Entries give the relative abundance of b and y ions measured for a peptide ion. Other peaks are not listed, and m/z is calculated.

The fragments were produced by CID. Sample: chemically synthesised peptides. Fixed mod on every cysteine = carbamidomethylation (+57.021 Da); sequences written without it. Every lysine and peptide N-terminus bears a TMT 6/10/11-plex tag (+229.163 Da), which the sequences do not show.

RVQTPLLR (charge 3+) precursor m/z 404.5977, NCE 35
175.119 27 y1+
193.639 5 b1++
243.174 2 b2++
249.674 16 y4++
288.203 8 y2+
300.197 1 y5++
307.203 6 b3++
357.727 14 b4++
386.271 26 b1+
462.795 100 b6++
485.340 8 b2+
498.340 62 y4+
519.337 86 b7++
599.388 8 y5+
826.515 1 y7+
924.583 5 b6+

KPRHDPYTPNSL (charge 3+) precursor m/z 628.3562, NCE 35
219.134 2 y2+
294.218 1 b1++
342.744 1 b2++
420.795 2 b3++
430.230 17 y4+
489.324 4 b4++
531.277 5 y5+
546.838 100 b5++
587.428 2 b1+
595.364 3 b6++
600.294 2 y10++
676.896 18 b7++
727.419 59 b8++
775.946 1 b9++
791.393 20 y7+
832.967 35 b10++
876.483 6 b11++
1092.668 2 b5+

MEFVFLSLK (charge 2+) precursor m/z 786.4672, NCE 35
361.211 21 b1+
376.276 52 y1+
489.360 45 y2+
490.253 68 b2+
541.844 2 y7++
576.392 77 y3+
637.322 74 b3+
689.476 54 y4+
736.390 88 b4+
836.544 100 y5+
883.459 69 b5+
935.613 44 y6+
996.543 54 b6+
1082.681 51 y7+
1083.575 46 b7+
1196.659 4 b8+
1211.724 28 y8+

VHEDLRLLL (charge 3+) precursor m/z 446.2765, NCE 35
132.102 4 y1+
233.652 24 b2++
245.186 3 y2+
298.174 23 b3++
329.239 21 b1+
355.687 44 b4++
358.270 1 y3+
371.745 3 y6++
412.229 4 b5++
436.266 7 y7++
466.298 49 b2+
490.280 16 b6++
504.795 3 y8++
514.371 10 y4+
546.822 27 b7++
595.340 4 b3+
603.364 100 b8++
627.455 24 y5+
710.367 11 b4+
742.482 27 y6+
871.525 12 y7+

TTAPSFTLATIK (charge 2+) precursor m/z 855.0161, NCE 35
331.218 12 b1+
376.276 30 y1+
432.266 24 b2+
489.360 14 y2+
503.303 48 b3+
511.826 2 y7++
590.407 23 y3+
600.355 1 b4+
603.868 2 y9++
639.387 1 y10++
661.445 20 y4+
687.387 11 b5+
774.529 11 y5+
834.456 8 b6+
875.576 13 y6+
935.504 10 b7+
1022.645 22 y7+
1048.588 11 b8+
1109.677 5 y8+
1119.625 16 b9+
1206.729 100 y9+
1220.672 11 b10+
1277.767 16 y10+
1333.756 7 b11+
1378.814 17 y11+

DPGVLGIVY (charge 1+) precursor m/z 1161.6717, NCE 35
345.197 9 b1+
442.250 1 b2+
499.271 7 b3+
598.340 28 b4+
711.424 32 b5+
768.445 47 b6+
817.482 38 y8+
881.529 95 b7+
980.598 100 b8+

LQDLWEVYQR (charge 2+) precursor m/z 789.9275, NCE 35
303.178 1 y2+
343.254 16 b1+
466.241 6 y3+
471.313 12 b2+
565.309 35 y4+
586.340 100 b3+
694.352 8 y5+
699.424 20 b4+
880.431 13 y6+
885.503 14 b5+
993.515 88 y7+
1014.546 43 b6+
1108.542 14 y8+
1113.614 27 b7+
1236.601 19 y9+
1276.677 10 b8+
1404.736 9 b9+

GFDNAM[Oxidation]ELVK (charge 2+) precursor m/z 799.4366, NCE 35
287.192 2 b1+
376.276 40 y1+
434.260 5 b2+
475.344 15 y2+
549.287 100 b3+
588.428 14 y3+
656.344 2 y9++
663.330 9 b4+
717.471 10 y4+
734.367 13 b5+
864.506 6 y5+
881.402 2 b6+
935.543 5 y6+
1010.445 9 b7+
1049.586 47 y7+
1123.529 7 b8+
1164.613 7 y8+
1222.598 25 b9+
1311.682 2 y9+

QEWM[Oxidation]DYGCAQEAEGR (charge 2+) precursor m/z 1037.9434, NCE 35
487.271 17 b2+
673.351 8 b3+
935.413 42 b5+
977.411 17 y9+
1140.474 100 y10+
1255.501 8 y11+

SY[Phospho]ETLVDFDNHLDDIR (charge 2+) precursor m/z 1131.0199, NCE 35
403.230 19 y3+
499.239 12 y8++
518.257 2 y4+
560.232 4 b2+
572.773 1 y9++
630.286 2 y10++
631.341 8 y5+
689.274 14 b3+
736.362 2 y12++
768.400 10 y6+
786.886 2 y13++
790.322 8 b4+
815.853 7 b11++
851.408 2 y14++
872.395 3 b12++
882.443 100 y7+
903.406 31 b5+
929.909 11 b13++
972.922 6 y15++
987.422 2 b14++
997.470 12 y8+
1002.475 50 b6+
1043.964 10 b15++
1117.502 62 b7+
1144.538 75 y9+
1259.565 43 y10+
1264.570 12 b8+
1358.634 18 y11+
1379.597 67 b9+
1471.718 7 y12+
1493.640 6 b10+
1572.765 9 y13+
1630.699 5 b11+
1701.808 1 y14+
1743.783 6 b12+
1858.810 16 b13+
1973.837 27 b14+

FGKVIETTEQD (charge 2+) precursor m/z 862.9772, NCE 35
377.239 2 b1+
502.339 14 b5++
566.860 40 b6++
617.384 21 b7++
646.351 10 y9++
667.908 29 b8++
732.429 90 b9++
791.518 10 b3+
796.458 100 b10++
835.368 5 y7+
890.586 10 b4+
1003.670 14 b5+
1132.713 12 b6+
1233.761 5 b7+
1334.808 2 b8+
1348.716 5 y10+
1463.851 5 b9+

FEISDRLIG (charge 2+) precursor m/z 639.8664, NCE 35
377.239 14 b1+
458.309 93 y4+
489.266 100 b6++
506.281 48 b2+
545.808 32 b7++
573.336 4 y5+
602.350 92 b8++
619.365 24 b3+
660.367 13 y6+
706.397 12 b4+
773.452 38 y7+
821.424 95 b5+
902.494 20 y8+
1090.609 2 b7+

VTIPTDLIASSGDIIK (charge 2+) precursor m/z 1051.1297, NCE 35
329.239 13 b1+
376.276 15 y1+
430.286 29 b2+
489.360 4 y2+
543.370 54 b3+
602.444 30 y3+
717.471 9 y4+
731.422 2 y12++
741.471 4 b5+
774.492 11 y5+
779.948 5 y13++
836.490 3 y14++
856.498 51 b6+
861.524 18 y6+
887.014 4 y15++
948.556 13 y7+
969.582 17 b7+
1019.593 47 y8+
1082.666 16 b8+
1132.677 8 y9+
1153.703 12 b9+
1240.735 9 b10+
1245.762 46 y10+
1360.788 2 y11+
1384.788 4 b12+
1499.815 15 b13+
1558.889 100 y13+
1612.900 2 b14+
1671.973 3 y14+
1725.984 6 b15+
1773.021 9 y15+

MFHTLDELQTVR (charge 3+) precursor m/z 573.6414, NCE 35
175.119 5 y1+
274.187 4 y2+
323.173 30 b3++
361.211 5 b1+
373.214 3 y6++
373.696 71 b4++
375.235 21 y3+
430.239 17 b5++
487.752 72 b6++
503.294 47 y4+
508.279 27 b2+
537.793 2 y9++
552.273 30 b7++
606.323 1 y10++
608.815 16 b8++
616.378 41 y5+
645.338 29 b3+
672.845 10 b9++
723.368 3 b10++
745.420 54 y6+
746.386 24 b4+
772.903 8 b11++
859.470 3 b5+
860.447 100 y7+
973.531 27 y8+
974.497 13 b6+
1074.579 8 y9+